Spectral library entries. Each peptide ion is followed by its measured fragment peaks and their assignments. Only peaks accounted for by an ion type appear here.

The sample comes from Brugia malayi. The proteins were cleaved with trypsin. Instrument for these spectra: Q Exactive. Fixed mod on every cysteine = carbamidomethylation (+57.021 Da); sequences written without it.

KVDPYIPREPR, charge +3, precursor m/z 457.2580
514.287 / 100 (y8++), 272.171 / 65 (y2), 451.582 / 33 (parent-NH3+++), 233.128 / 27 (internal PY-CO)
136.076 / 23 (Imm-Y), 637.341 / 23 (y5-NH3), 571.800 / 22 (y9++), 621.334 / 22 (y10++)
175.119 / 20 (y1), 756.403 / 18 (internal PYIPRE), 261.123 / 17 (internal PY), 254.161 / 14 (y2-H2O)
343.196 / 9 (b3), 112.087 / 8 (Imm-R-NH3), 255.145 / 8 (y2-NH3), 376.150 / 7 (internal DPY)
326.171 / 7 (b3-NH3), 101.108 / 6 (a1), 549.801 / 6 (b9++), 383.203 / 5 (y3-H2O)
750.424 / 5 (y6-NH3), 913.485 / 4 (y7-NH3), 213.087 / 4 (internal DP), 327.688 / 4 (y5++)
767.453 / 4 (y6), 465.762 / 4 (y7++), 228.170 / 3 (b2), 158.093 / 3 (y1-NH3)
627.357 / 3 (internal PYIPR), 654.365 / 3 (y5), 211.144 / 3 (b2-NH3), 319.173 / 3 (y5-NH3++)
Match probability: 99%

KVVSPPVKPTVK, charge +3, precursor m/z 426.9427
129.102 / 100 (y1-H2O), 421.266 / 31 (parent-NH3+++), 147.113 / 30 (y1), 433.278 / 28 (y8++)
130.086 / 26 (y1-NH3), 444.280 / 23 (y4), 768.497 / 14 (y7), 414.271 / 13 (b4)
575.861 / 11 (y11++), 476.793 / 10 (y9++), 294.180 / 9 (internal PPV), 211.143 / 9 (b2-NH3)
671.441 / 8 (y6), 384.752 / 8 (y7++), 246.180 / 7 (y2), 572.375 / 7 (y5)
422.275 / 6 (internal PPVK), 396.259 / 6 (b4-H2O), 397.243 / 6 (b4-NH3), 526.328 / 5 (y10++)
325.222 / 5 (internal PVK), 282.143 / 5 (internal SPP), 101.107 / 4 (a1), 210.160 / 4 (b2-H2O)
707.443 / 4 (b7)
Match probability: 99%